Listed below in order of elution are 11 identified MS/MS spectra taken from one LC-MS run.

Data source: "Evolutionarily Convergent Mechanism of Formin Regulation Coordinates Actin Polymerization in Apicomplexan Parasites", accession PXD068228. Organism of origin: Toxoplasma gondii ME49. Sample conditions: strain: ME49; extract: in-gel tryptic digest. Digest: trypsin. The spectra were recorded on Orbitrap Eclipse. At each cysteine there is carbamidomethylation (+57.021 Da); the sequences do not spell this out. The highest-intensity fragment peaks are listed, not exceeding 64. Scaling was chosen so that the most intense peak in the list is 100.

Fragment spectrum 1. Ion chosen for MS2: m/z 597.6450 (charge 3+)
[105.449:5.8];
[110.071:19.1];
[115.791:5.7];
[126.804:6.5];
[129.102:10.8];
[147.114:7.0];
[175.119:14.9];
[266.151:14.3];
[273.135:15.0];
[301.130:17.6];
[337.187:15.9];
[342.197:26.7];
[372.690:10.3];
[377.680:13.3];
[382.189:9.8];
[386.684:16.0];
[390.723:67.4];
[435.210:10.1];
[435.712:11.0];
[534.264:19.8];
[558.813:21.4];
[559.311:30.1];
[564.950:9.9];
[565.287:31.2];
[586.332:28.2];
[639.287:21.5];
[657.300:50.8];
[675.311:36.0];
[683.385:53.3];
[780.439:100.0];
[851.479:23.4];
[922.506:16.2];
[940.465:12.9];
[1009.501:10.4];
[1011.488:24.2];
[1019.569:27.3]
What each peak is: y1 +R = 175.119, y5 = 586.332, y6 +P = 683.385, y6 2+ = 342.197, y7 +P = 780.439, y7 2+ = 390.723, y8 +A = 851.479, y9 +A = 922.506, y10 +P = 1019.569, y11 2+ +P = 558.813, b2 +HY = 301.130, b6 = 675.311, b7 2+ +P = 386.684, b8 2+ +P = 435.210, b9 +A = 940.465, b10 +A = 1011.488, b3-H2O = 382.189, b6-H2O = 657.300, b7-H2O 2+ = 377.680, a2 = 273.135, PPA internal = 266.151, PPAA internal = 337.187, H immonium = 110.071, b8 2+ 13C = 435.712
Candidates, best first:
* HYVSTSPPAAPPPAKDR (very high, 99%)

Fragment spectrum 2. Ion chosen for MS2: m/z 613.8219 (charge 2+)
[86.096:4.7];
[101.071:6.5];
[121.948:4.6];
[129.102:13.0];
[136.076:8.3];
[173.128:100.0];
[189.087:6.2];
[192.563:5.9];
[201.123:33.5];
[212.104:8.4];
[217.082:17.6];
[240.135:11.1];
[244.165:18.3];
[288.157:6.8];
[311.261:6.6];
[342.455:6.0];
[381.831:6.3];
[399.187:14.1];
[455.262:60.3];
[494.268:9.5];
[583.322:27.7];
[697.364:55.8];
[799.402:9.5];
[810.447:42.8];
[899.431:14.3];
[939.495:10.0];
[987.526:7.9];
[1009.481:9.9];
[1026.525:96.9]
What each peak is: y2 +PK = 244.165, y4 +PN = 455.262, y6 +GA = 583.322, y7 +N = 697.364, y8 +I = 810.447, y9 +E = 939.495, y10 +S = 1026.525, b2 +TV = 201.123, b3 +S = 288.157, y1-H2O = 129.102, b4-H2O = 399.187, a2 = 173.128, SE-CO internal = 189.087, PN internal = 212.104, SE internal = 217.082, L/I immonium = 86.096
Candidates, best first:
* TVSEINGAPNPK (very high, 99%)

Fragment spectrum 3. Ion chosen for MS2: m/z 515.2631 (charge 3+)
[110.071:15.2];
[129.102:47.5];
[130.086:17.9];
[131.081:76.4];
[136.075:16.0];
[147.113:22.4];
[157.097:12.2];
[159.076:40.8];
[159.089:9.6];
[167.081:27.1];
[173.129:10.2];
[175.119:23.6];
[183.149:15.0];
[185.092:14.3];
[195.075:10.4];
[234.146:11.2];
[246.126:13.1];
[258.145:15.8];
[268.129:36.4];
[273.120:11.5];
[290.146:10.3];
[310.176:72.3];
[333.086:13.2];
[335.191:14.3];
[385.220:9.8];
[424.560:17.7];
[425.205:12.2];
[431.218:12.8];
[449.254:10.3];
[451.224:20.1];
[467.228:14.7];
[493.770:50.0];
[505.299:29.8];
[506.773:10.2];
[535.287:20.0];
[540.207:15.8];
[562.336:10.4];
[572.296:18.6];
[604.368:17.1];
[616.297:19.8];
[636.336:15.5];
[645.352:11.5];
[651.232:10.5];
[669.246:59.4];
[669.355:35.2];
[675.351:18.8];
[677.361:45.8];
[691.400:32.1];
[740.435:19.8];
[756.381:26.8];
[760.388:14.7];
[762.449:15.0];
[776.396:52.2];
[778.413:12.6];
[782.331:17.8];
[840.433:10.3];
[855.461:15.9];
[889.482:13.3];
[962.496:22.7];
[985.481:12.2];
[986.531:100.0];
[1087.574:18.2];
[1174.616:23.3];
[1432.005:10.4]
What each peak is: y1 +K = 147.113, y2 +Y = 310.176, y3 +D = 425.205, y5 +HI = 675.351, y6 +T = 776.396, y7 +I = 889.482, y8 +P = 986.531, y8 2+ = 493.770, y9 +T = 1087.574, y10 +S = 1174.616, y11 2+ +P = 636.336, y11 3+ = 424.560, b2 +SA = 159.076, b3 +N = 273.120, y1-H2O = 129.102, y1-NH3 = 130.086, y9-H2O 2+ = 535.287, a2 = 131.081, PS-CO internal = 157.097, PS-H2O internal = 167.081, PS internal = 185.092, PITH internal = 449.254, THID internal = 467.228, PITHI internal = 562.336, PITHID internal = 677.361, H immonium = 110.071, Y immonium = 136.075
Candidates, best first:
* SANPSTPITHIDYK (very high, 99%)

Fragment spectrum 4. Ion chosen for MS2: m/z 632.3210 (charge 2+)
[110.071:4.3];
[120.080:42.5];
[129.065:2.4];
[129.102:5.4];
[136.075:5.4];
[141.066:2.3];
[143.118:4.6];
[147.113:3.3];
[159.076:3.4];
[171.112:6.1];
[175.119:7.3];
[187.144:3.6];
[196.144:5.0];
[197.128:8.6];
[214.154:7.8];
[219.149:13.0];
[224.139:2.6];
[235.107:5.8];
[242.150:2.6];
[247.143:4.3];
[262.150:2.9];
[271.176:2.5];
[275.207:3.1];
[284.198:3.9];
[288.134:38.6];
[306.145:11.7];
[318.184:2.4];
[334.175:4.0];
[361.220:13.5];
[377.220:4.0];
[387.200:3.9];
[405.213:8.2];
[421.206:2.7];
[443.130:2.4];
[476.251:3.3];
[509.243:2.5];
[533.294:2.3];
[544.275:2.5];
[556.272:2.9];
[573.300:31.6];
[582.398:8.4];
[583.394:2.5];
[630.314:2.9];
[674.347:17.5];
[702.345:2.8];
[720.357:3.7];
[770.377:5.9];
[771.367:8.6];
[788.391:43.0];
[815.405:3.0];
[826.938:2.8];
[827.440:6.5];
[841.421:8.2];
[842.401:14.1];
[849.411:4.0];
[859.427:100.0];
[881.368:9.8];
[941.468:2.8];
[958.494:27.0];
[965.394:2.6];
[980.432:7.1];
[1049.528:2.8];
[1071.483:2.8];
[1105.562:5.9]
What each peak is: y1 +R = 175.119, y2 +S = 262.150, y3 +V = 361.220, y5 +PD = 573.300, y6 +T = 674.347, y8 +AN = 859.427, y9 +V = 958.494, y10 +F = 1105.562, b2 +AS = 159.076, b3 +F = 306.145, b4 +V = 405.213, b5 +A = 476.251, b8 +NTP = 788.391, y5-NH3 = 556.272, y8-H2O = 841.421, y8-NH3 = 842.401, y9-NH3 = 941.468, y10-H2O 2+ = 544.275, b2-H2O = 141.066, b3-H2O = 288.134, b4-H2O = 387.200, b8-H2O = 770.377, b8-NH3 = 771.367, a4 = 377.220, VA-CO internal = 143.118, VA internal = 171.112, FV-CO internal = 219.149, SF internal = 235.107, FV internal = 247.143, FVA internal = 318.184, SFV internal = 334.175, F immonium = 120.080
Candidates, best first:
* ASFVANTPDVSR (very high, 99%)

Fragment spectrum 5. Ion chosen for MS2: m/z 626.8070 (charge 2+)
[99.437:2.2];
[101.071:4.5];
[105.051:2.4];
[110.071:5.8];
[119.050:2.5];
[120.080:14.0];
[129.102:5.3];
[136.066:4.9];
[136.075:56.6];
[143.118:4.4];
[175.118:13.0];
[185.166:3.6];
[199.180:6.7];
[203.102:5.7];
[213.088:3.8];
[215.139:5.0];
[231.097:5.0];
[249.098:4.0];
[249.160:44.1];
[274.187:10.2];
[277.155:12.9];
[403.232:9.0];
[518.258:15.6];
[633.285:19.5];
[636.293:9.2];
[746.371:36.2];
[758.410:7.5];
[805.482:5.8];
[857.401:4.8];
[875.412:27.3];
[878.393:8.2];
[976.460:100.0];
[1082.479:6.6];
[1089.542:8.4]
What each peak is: y1 +R = 175.118, y2 +V = 274.187, y3 +E = 403.232, y4 +D = 518.258, y5 +D = 633.285, y6 +L = 746.371, y7 +E = 875.412, y8 +T = 976.460, y9 +L = 1089.542, b2 +YL = 277.155, y7-H2O = 857.401, a2 = 249.160, TE-CO internal = 203.102, TE-H2O internal = 213.088, LT internal = 215.139, TE internal = 231.097, Y immonium = 136.075
Candidates, best first:
* YLTELDDEVR (very high, 99%)

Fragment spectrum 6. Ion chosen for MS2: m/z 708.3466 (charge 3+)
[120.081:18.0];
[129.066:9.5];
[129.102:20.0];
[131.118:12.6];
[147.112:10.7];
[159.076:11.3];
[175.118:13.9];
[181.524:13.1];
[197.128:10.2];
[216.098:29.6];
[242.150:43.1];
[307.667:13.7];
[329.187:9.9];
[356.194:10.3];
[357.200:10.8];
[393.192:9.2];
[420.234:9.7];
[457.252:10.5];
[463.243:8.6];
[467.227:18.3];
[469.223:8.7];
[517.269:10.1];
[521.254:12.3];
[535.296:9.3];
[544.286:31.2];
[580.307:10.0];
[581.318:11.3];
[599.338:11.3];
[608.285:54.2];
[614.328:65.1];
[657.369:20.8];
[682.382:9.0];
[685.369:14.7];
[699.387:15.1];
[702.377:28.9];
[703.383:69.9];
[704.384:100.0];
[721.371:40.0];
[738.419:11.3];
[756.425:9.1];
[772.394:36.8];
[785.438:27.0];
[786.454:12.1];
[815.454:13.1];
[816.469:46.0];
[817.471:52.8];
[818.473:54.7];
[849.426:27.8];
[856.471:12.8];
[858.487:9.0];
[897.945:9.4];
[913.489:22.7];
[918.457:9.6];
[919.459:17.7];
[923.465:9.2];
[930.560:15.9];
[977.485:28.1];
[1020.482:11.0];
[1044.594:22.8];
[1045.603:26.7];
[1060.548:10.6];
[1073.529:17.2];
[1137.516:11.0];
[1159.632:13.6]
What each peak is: y1 +R = 175.118, y3 +AM[Oxidation] = 393.192, y4 +Q = 521.254, y5 +S = 608.285, y6 +L = 721.371, y7 +Q = 849.426, y9 +GA = 977.485, y10 +C = 1137.516, b2 +IQ = 242.150, b3 +S = 329.187, b8 = 756.425, y4-CH4SO = 457.252, y5-CH4SO = 544.286, y6-CH4SO = 657.369, y9-CH4SO = 913.489, b8-H2O = 738.419
Candidates, best first:
* IQSGSLGLTECGAQLSQAM[Oxidation]R (very high, 99%)

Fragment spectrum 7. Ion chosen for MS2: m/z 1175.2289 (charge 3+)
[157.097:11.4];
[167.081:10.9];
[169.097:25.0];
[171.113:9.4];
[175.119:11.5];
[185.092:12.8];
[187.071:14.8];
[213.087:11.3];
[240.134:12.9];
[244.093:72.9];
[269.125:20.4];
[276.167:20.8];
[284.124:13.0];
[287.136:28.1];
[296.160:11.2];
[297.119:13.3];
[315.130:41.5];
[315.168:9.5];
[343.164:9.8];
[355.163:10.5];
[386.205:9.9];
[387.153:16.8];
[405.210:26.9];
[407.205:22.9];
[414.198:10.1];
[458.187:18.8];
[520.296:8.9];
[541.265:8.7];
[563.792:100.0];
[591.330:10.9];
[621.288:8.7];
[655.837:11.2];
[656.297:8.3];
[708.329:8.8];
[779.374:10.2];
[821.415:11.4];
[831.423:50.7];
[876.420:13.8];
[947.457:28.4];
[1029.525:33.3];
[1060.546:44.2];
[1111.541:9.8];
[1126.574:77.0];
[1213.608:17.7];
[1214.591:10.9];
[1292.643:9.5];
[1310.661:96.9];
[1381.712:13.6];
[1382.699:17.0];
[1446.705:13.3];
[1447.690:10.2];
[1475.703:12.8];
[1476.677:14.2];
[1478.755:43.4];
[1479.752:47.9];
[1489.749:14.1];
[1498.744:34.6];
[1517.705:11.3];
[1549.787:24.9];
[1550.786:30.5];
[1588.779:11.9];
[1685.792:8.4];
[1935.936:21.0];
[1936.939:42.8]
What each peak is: y1 +R = 175.119, y2 +T = 276.167, y3 +E = 405.210, y5 +TD = 621.288, y7 +PL = 831.423, y9 +PT = 1029.525, y10 +P = 1126.574, y10 2+ = 563.792, y11 +S = 1213.608, y12 +P = 1310.661, y12 2+ = 655.837, y13 +A = 1381.712, y14 +P = 1478.755, y15 +A = 1549.787, y17 2+ +SD = 876.420, y19 +PS = 1935.936, y21 2+ +AI = 1060.546, b2 +AD = 187.071, b3 +G = 244.093, b4 +A = 315.130, b5 +V = 414.198, b17 = 1588.779, b18 +P = 1685.792, y7-H2O 2+ = 407.205, y12-H2O = 1292.643, b4-H2O = 297.119, a4 = 287.136, a5 = 386.205, PS-CO internal = 157.097, PS-H2O internal = 167.081, PA internal = 169.097, AV internal = 171.113, PS internal = 185.092, DP internal = 213.087, PAA internal = 240.134, DPA internal = 284.124, PPT internal = 296.160, DGAV internal = 343.164, DPAA internal = 355.163, PSSD internal = 387.153, PSSDA internal = 458.187, PAATEA internal = 541.265, y14 13C = 1479.752, y15 13C = 1550.786, y19 13C = 1936.939
Candidates, best first:
* ADGAVDPAATEAPTHAIPSSDAPAPSPPTPLTDETR (very high, 99%)

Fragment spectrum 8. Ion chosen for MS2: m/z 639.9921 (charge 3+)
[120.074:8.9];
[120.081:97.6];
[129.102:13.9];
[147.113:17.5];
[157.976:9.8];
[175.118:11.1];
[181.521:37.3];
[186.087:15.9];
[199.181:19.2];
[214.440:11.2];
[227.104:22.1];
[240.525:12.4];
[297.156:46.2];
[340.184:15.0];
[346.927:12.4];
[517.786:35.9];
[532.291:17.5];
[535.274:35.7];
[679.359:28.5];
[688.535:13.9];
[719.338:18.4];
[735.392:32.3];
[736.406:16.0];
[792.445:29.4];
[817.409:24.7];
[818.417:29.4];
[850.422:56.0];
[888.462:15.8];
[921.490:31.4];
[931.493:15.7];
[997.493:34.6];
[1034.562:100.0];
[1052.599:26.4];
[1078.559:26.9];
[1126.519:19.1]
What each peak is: y1 +K = 147.113, y5 = 535.274, y7 +SI = 735.392, y8 +D = 850.422, y9 +F = 997.493, y10 +E = 1126.519, b5 = 532.291, b6 +F = 679.359, b6 2+ = 340.184, b7 +I = 792.445, b8 +E = 921.490, y1-H2O = 129.102, GQ internal = 186.087, F immonium = 120.081
Candidates, best first:
* FKGQAFIEFDSIESATK (very high, 99%)

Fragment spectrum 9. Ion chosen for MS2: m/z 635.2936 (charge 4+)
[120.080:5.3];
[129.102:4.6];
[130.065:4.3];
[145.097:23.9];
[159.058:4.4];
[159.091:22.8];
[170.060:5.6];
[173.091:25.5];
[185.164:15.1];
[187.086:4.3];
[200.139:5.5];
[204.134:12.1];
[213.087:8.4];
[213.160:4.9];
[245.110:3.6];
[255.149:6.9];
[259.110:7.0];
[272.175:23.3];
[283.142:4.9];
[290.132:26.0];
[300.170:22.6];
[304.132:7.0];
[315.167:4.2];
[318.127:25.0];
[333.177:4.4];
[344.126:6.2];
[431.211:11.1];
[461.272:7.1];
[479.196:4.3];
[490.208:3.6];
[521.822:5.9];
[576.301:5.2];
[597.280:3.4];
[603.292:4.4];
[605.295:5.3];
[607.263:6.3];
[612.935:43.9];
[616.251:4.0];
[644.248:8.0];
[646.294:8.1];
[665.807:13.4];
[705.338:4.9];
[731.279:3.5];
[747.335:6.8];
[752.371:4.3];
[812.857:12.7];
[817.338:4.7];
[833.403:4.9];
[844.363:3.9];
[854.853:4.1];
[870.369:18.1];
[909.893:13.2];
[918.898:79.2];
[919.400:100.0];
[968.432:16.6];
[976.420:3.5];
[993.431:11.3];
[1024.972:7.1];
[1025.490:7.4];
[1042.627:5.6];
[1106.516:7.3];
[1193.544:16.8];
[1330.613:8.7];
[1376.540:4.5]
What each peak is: y2 +GK = 204.134, y3 +E = 333.177, y4 +K = 461.272, y5 +D = 576.301, y6 +E = 705.338, y7 +Q = 833.403, y8 +C = 993.431, y9 +L = 1106.516, y10 +S = 1193.544, y10 2+ = 597.280, y11 +H = 1330.613, y11 2+ = 665.807, y12 2+ +Y = 747.335, y13 2+ +M = 812.857, y14 2+ +D = 870.369, y15 2+ +P = 918.898, y15 3+ = 612.935, y16 2+ +V = 968.432, y17 2+ +L = 1024.972, b2 +TA = 173.091, b3 +M = 304.132, b4 +W = 490.208, b5 +L = 603.292, y1-H2O = 129.102, y3-H2O = 315.167, y15-H2O 2+ = 909.893, b14-H2O 2+ = 844.363, a2 = 145.097, LV-CO internal = 185.164, PD internal = 213.087, LV internal = 213.160, WL-CO internal = 272.175, MW-CO internal = 290.132, WL internal = 300.170, MW internal = 318.127, PDM internal = 344.126, MWL internal = 431.211, PDMYH internal = 644.248, PDMYHS internal = 731.279, W immonium = 159.091, y15 2+ 13C = 919.400
Candidates, best first:
* TAMWLVPDMYHSLCQEDKEGK (very high, 99%)

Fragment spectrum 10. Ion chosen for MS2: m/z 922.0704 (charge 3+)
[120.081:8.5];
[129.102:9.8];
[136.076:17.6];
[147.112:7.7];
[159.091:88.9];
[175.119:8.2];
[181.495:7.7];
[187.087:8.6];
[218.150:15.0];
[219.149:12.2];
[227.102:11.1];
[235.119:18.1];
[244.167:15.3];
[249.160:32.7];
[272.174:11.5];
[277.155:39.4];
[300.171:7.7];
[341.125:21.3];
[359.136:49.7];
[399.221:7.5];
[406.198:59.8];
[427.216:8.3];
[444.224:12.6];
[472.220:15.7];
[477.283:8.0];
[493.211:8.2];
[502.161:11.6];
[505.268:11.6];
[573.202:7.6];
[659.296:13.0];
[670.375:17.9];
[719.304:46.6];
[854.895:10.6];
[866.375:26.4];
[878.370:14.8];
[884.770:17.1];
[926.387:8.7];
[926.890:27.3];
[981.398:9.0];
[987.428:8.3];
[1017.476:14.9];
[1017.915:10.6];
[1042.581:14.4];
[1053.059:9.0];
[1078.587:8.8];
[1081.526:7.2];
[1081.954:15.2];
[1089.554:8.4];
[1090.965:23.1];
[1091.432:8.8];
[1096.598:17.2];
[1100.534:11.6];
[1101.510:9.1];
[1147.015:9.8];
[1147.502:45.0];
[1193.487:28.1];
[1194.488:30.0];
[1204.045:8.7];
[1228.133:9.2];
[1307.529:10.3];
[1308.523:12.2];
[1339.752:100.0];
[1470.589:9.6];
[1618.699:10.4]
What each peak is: y1 +K = 147.112, y2 +A = 218.150, y4 +CD = 493.211, y6 +PE = 719.304, y7 +F = 866.375, y8 +D = 981.398, y10 +PD = 1193.487, y11 +N = 1307.529, y12 +Y = 1470.589, y15 2+ +PHF = 926.387, b3 +GDW = 359.136, b4 +L = 472.220, y1-H2O = 129.102, y18-NH3 2+ = 1081.954, b3-H2O = 341.125, a4 = 444.224, PECD internal = 502.161, PECDA internal = 573.202, PHFYN internal = 659.296, F immonium = 120.081, Y immonium = 136.076, W immonium = 159.091, y10 13C = 1194.488, y11 13C = 1308.523
Candidates, best first:
* GDWLLEQAPHFYNPDDFPECDAK (very high, 99%)
Likely interfering peptide: YIEVPTVELNDTIIPK, charge 2, m/z 922.50; its peaks: y2 = 244.167, b2 = 277.155, b3 = 406.198, b4 = 505.268, y9 = 1042.581, y12 = 1339.752

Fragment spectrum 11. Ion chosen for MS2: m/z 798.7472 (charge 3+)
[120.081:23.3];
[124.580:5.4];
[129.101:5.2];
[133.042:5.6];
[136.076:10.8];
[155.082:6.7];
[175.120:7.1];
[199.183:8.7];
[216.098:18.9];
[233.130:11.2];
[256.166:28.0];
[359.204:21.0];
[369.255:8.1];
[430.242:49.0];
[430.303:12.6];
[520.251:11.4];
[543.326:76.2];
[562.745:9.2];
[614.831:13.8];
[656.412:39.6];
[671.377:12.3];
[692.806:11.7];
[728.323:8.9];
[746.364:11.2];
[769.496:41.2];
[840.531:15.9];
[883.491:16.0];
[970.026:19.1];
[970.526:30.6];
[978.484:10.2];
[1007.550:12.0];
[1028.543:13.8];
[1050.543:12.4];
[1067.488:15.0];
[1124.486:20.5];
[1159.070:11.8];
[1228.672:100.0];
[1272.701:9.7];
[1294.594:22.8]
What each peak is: y1 +R = 175.120, y3 +PS = 359.204, y4 +A = 430.242, y5 +L = 543.326, y6 +I = 656.412, y7 +L = 769.496, y8 +A = 840.531, y12 = 1272.701, b13 = 1294.594, Y immonium = 136.076
Candidates, best first:
* GLPPLNEDTGQDGPYALILAPSR (high, 90%)